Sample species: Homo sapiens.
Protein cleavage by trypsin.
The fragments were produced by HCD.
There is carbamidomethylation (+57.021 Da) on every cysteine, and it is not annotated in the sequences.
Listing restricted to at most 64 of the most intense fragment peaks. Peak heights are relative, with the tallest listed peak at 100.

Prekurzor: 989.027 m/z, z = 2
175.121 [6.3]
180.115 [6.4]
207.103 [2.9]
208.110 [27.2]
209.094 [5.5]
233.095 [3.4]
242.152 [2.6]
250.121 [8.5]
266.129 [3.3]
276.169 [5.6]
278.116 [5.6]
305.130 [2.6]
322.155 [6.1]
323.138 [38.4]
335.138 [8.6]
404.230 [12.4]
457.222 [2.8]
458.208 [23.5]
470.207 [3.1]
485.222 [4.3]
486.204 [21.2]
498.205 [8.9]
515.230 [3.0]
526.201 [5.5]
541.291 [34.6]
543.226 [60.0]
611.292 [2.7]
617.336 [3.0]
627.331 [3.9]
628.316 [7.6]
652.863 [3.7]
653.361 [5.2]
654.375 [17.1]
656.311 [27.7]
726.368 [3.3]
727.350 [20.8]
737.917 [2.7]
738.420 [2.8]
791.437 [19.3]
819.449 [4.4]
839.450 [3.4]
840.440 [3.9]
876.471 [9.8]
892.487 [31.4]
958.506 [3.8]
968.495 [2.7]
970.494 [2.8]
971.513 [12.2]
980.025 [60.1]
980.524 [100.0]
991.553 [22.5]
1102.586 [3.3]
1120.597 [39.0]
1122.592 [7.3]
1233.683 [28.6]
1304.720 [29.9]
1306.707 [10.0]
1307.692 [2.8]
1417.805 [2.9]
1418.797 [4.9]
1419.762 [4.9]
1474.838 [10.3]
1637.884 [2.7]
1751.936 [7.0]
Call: QPNYGLAIEVTHLHQTR, 0.99
Mods: none; Elemental formula: C87H137N27O26; Calculated monoisotopic mass: 1976.0228 Da; Bond coverage: 15 of 16; Source protein: Bone morphogenetic protein 4 (BMP4, P12644); Protein positions: 229-245; Taxon: Homo sapiens; Residues whose order the peaks leave open: Q1-P2
Annotation: y1 (175.121) | b2-H2O (208.110) | b2-NH3 (209.094) | internal GLA (242.152) | internal NY-CO (250.121) | internal HQ (266.129) | y2 (276.169) | internal NY (278.116) | b3-H2O (322.155) | b3-NH3 (323.138) | internal NYG (335.138) | y3 (404.230) | b4-H2O (485.222) | b4-NH3 (486.204) | y4 (541.291) | b5-NH3 (543.226) | y11++ (652.863) | y11++ iso1 (653.361) | y5 (654.375) | b6-NH3 (656.311) | b7-H2O (726.368) | b7-NH3 (727.350) | y13++ (737.917) | y13++ iso1 (738.420) | y6 (791.437) | y14++ (819.449) | b8-H2O (839.450) | b8-NH3 (840.440) | y15++ (876.471) | y7 (892.487) | b9-H2O (968.495) | parent-H2O++ (980.025) | parent-NH3++ (980.524) | y8 (991.553) | y9-H2O (1102.586) | y9 (1120.597) | y10 (1233.683) | y11 (1304.720) | y12 (1417.805) | y12 iso1 (1418.797) | y13 (1474.838) | y14 (1637.884) | y15 (1751.936)